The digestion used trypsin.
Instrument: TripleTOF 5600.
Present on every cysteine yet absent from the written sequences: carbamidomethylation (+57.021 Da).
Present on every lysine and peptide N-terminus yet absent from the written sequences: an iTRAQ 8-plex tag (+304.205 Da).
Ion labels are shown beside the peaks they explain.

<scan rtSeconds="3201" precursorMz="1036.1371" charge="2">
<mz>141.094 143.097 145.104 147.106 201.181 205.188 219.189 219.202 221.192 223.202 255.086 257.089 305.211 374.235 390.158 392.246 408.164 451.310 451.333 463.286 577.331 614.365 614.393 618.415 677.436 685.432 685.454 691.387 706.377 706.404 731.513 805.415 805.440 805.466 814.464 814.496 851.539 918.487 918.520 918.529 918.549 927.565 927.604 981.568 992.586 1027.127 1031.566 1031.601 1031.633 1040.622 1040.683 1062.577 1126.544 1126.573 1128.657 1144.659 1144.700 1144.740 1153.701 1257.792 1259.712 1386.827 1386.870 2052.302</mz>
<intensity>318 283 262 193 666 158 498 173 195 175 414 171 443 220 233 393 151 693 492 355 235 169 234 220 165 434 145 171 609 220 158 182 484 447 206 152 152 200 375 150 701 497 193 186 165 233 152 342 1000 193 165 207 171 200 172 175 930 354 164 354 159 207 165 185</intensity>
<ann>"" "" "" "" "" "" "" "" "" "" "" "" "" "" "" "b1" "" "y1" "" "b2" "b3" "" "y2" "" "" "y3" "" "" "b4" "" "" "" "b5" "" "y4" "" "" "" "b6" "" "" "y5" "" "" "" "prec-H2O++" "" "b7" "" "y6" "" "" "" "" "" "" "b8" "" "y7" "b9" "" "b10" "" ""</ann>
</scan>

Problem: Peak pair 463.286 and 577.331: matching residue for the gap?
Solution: Between the peaks lies a gap of 114.045, matching asparagine (N), for which the residue mass is 114.043.

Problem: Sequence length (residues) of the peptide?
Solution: 13 residues.

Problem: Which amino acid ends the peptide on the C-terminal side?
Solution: Residue: lysine (K).

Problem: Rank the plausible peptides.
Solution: SANEVLLIIEAYK
Assignment confidence: 0.99